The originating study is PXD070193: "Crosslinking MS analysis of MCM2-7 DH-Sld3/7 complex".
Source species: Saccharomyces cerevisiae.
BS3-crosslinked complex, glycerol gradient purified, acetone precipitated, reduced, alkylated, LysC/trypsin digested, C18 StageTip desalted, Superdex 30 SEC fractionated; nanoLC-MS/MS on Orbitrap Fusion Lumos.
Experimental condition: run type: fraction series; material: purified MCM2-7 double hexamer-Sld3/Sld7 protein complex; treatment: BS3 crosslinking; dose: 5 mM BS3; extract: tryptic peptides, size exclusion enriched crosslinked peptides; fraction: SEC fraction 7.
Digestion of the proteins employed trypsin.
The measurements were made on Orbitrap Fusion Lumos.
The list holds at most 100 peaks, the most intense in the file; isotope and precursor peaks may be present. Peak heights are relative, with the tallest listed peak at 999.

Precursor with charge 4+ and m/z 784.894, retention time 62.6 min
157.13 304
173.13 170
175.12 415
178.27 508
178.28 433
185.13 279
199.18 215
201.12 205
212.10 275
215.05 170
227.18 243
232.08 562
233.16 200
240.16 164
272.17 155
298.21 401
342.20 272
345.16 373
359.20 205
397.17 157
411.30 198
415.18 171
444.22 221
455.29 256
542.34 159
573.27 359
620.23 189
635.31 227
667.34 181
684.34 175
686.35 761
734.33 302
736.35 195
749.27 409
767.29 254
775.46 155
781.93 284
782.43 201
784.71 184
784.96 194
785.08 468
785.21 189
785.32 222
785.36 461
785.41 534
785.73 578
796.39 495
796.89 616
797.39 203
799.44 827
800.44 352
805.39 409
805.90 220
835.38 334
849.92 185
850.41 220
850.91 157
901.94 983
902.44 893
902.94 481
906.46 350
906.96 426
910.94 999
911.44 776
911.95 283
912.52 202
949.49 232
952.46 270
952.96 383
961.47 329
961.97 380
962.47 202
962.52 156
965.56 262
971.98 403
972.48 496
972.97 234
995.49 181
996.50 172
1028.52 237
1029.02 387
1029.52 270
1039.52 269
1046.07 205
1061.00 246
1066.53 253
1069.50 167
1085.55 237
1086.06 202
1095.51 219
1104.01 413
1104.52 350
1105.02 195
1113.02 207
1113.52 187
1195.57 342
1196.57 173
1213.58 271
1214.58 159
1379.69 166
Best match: AC(cam)ILDILLSSETPNPDAIEASNGTIQEHK
Probability: 90%
Elemental formula: C133H218N36O49S; Theoretical neutral mass: 3135.5394 Da; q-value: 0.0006; Protein's organism: Saccharomyces cerevisiae; Order not shown by the fragments: A1-C2, L4-D5, S10-E11, P13-N14, P15-I18, E19-K29
Ion assignments: 910.94 = y17^2 | 901.94 = y17-H2O^2 | 902.44 = y17-H2O^2 iso1 | 799.44 = b7 | 911.44 = y17^2 iso1 | 686.35 = b6 | 796.89 = y15-H2O^2 iso1 | 232.08 = b2 | 796.39 = y15-H2O^2 | 902.94 = y17-H2O^2 iso2 | 1104.01 = y21-H2O^2 | 805.39 = y15^2 | 952.96 = y18-NH3^2 | 961.97 = y18^2 iso1 | 345.16 = b3 | 573.27 = b5 | 800.44 = b7 iso1 | 1104.52 = y21-H2O^2 iso1 | 1195.57 = y11-H2O | 961.47 = y18^2 | 157.13 = internal AI-CO | 911.95 = y17^2 iso2 | 185.13 = internal AI | 212.10 = internal PN | 342.20 = internal ILD | 1213.58 = y11 | 952.46 = y18-H2O^2 | 455.29 = internal ILDI | 1066.53 = y10-H2O | 1061.00 = y20-NH3^2 | 227.18 = internal IL | 805.90 = y15^2 iso1 | 199.18 = internal IL-CO | 1113.02 = y21^2 | 201.12 = internal LS | 797.39 = y15-H2O^2 iso2 | 962.47 = y18^2 iso2 | 912.52 = b8 | 1105.02 = y21-H2O^2 iso2 | 1113.52 = y21^2 iso1 | 995.49 = y9-H2O | 1196.57 = y11-H2O iso1 | 996.50 = y9-H2O iso1 | 415.18 = internal SETP | 173.13 = internal LS-CO | 1069.50 = y20^2 | 1379.69 = y13-H2O | 1214.58 = y11 iso1